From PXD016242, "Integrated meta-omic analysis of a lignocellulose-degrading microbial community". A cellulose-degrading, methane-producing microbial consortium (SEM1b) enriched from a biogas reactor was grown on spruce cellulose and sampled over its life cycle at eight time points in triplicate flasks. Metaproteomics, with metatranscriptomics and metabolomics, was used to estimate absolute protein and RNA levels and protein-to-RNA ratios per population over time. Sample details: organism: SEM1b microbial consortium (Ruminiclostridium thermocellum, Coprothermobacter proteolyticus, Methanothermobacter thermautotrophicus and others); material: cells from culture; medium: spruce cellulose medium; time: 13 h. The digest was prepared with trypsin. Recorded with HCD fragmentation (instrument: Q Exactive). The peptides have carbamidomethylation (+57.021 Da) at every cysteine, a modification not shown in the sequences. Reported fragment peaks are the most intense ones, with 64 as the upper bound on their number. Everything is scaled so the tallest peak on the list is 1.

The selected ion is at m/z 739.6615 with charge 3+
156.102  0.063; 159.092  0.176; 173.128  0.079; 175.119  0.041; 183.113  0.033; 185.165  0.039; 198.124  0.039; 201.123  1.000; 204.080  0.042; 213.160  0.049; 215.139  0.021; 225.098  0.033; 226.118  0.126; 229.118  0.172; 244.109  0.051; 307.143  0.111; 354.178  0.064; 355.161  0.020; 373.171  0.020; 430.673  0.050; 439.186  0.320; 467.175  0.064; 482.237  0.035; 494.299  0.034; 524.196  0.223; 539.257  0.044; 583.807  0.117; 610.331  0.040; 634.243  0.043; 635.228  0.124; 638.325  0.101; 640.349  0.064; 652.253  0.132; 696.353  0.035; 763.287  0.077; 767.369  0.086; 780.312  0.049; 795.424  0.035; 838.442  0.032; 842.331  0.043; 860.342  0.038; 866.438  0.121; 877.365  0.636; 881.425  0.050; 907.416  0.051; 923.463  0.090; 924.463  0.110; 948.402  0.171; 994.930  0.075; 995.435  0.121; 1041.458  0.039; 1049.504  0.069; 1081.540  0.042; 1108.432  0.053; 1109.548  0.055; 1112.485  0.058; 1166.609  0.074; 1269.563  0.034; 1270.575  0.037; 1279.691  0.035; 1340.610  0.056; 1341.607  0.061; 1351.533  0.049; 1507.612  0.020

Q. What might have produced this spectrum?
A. {"DISGLSHGVGWCAPQQGCCK": "99%"}

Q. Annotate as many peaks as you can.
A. 159.092: imm(W), 198.124: internal PQ-CO, 201.123: a2+, 225.098: internal SH, 226.118: internal PQ, 229.118: b2+, 244.109: internal GW, 307.143: y2+, 354.178: internal PQQ, 355.161: b4-H2O+, 373.171: b4+, 430.673: y7-NH3++, 439.186: y7++, 467.175: y3+, 524.196: y4+, 635.228: y5-NH3+, 652.253: y5+, 763.287: y6-NH3+, 767.369: b8+, 780.312: y6+, 838.442: a9+, 860.342: y7-NH3+, 866.438: b9+, 877.365: y7+, 923.463: b10+, 948.402: y8+, 994.930: y18++, 995.435: y18++ M+1, 1108.432: y9+, 1269.563: b12+, 1270.575: b12+ M+1, 1340.610: b13+, 1341.607: b13+ M+1, 1351.533: y11+, 1507.612: y13+

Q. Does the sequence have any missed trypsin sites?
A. None.